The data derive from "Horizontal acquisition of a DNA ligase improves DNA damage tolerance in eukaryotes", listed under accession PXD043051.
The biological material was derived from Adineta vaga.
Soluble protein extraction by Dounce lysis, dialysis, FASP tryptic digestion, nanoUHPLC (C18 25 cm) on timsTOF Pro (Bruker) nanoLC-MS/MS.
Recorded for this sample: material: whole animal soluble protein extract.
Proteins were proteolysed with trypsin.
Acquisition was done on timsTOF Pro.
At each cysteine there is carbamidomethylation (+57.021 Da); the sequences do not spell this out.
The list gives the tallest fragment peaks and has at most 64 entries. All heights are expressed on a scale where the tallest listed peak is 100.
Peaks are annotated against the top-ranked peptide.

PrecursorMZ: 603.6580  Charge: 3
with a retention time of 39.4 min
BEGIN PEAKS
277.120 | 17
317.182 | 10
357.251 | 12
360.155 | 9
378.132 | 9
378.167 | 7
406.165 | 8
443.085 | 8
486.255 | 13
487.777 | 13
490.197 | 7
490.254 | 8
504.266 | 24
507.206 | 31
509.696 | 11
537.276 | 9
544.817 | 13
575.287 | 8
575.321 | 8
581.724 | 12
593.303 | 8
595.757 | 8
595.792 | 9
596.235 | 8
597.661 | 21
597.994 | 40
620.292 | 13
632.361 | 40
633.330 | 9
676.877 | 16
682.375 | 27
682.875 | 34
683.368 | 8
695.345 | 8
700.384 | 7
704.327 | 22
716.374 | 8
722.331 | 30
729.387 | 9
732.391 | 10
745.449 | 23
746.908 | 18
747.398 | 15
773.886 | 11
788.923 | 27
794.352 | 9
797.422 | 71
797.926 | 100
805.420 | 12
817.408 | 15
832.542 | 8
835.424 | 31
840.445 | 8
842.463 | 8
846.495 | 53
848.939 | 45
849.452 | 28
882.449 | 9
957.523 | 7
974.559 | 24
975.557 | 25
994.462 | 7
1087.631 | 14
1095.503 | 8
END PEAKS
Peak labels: 504.266 y4 | 632.361 y5 | 745.449 y6 | 846.495 y7 | 974.559 y8 | 487.777 y8(2+) | 1087.631 y9 | 682.375 y11(2+) | 746.908 y12(2+) | 797.422 y13(2+) | 317.182 b3 | 593.303 b5 | 722.331 b6 | 835.424 b7 | 486.255 y4-H2O | 957.523 y8-NH3 | 788.923 y13-NH3(2+) | 575.287 b5-H2O | 704.327 b6-H2O | 817.408 b7-H2O | 773.886 b13-NH3(2+) | 597.661 p-H2O(3+) | 597.994 p-NH3(3+) | 277.120 EF internal | 360.155 TEF-H2O internal | 378.167 TEF internal | 507.206 TEFE internal | 682.875 y11(2+) isotope | 797.926 y13(2+) isotope | 975.557 y8 isotope
What it could be:
  SKTEFEIQTLKEEVK [confident]
Modified residues: none | Error: -2.5 ppm | Explained intensity: 67% | Cleavages seen: 10 of 14 | Observed mass: 1807.952 Da